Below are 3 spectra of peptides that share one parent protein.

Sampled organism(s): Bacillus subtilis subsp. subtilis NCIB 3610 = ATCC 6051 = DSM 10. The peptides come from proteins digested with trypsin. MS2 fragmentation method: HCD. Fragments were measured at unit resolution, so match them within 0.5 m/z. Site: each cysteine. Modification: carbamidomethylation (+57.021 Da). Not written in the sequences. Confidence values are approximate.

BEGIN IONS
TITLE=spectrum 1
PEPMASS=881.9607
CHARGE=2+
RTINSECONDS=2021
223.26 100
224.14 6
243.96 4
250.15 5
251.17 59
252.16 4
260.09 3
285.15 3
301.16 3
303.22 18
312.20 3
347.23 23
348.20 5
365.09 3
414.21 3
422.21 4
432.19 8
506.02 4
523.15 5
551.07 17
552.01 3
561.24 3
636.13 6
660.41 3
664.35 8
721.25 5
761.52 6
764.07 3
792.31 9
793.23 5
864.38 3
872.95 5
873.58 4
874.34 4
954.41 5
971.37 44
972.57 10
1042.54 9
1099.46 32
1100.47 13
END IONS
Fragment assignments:
223.26	a2
251.17	b2
285.15	y2-H2O
303.22	y2
347.23	b3-H2O
365.09	b3
414.21	y3-H2O
422.21	b4
432.19	y3
523.15	a5
551.07	b5
552.01	b5 M+1
561.24	y4
660.41	y5
664.35	b6
721.25	b7
761.52	y6
792.31	b8
793.23	b8 M+1
872.95	prec-H2O++
954.41	y8-NH3
971.37	y8
1042.54	y9
1099.46	y10
1100.47	y10 M+1
Best hit: HINGELGAPLTVEEQR (confidence 99%)

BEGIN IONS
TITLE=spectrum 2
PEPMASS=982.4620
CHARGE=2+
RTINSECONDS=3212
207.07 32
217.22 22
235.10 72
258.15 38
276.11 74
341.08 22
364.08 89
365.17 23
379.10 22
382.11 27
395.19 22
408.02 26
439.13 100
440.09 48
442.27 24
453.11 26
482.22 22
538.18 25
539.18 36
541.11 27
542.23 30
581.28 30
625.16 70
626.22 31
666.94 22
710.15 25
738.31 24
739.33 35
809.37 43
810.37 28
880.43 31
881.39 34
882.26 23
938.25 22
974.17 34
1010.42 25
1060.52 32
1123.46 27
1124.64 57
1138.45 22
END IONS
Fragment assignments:
207.07	a2
235.10	b2
276.11	y2
364.08	b3-H2O
365.17	b3-H2O M+1
382.11	b3
439.13	y3
453.11	b4
538.18	y4
625.16	y5
626.22	y5 M+1
710.15	b6-H2O
738.31	y6
809.37	y7
810.37	y7 M+1
880.43	y8
938.25	b8-NH3
1123.46	y10
1138.45	b10-NH3
Best hit: FSFACDLNEAALSVYEK (confidence 99%)

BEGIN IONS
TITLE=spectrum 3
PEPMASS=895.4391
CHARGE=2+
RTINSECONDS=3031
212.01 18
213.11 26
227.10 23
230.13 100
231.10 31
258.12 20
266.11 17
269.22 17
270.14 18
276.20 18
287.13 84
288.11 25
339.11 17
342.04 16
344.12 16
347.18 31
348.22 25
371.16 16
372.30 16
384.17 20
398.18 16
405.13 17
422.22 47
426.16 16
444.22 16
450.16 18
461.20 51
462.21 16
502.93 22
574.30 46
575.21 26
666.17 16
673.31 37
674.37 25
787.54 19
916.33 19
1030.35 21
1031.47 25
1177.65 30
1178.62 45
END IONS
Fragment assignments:
212.01	b2-H2O
213.11	b2-NH3
230.13	b2
258.12	y2-H2O
269.22	b3-H2O
270.14	b3-NH3
276.20	y2
287.13	b3
347.18	y3
422.22	a4
444.22	y4-NH3
450.16	b4
461.20	y4
462.21	y4 M+1
574.30	y5
673.31	y6
1177.65	y10
Best hit: TQGYYFDEIVLNAEK (confidence 99%)

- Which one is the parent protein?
  Type II methyltransferase M1.BsuMI (ydiO, O34939).

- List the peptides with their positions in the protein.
  FSFACDLNEAALSVYEK (113-129), HINGELGAPLTVEEQR (144-159), TQGYYFDEIVLNAEK (236-250).

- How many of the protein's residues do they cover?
  The sequence coverage is 48 of 427 residues, equal to 11%.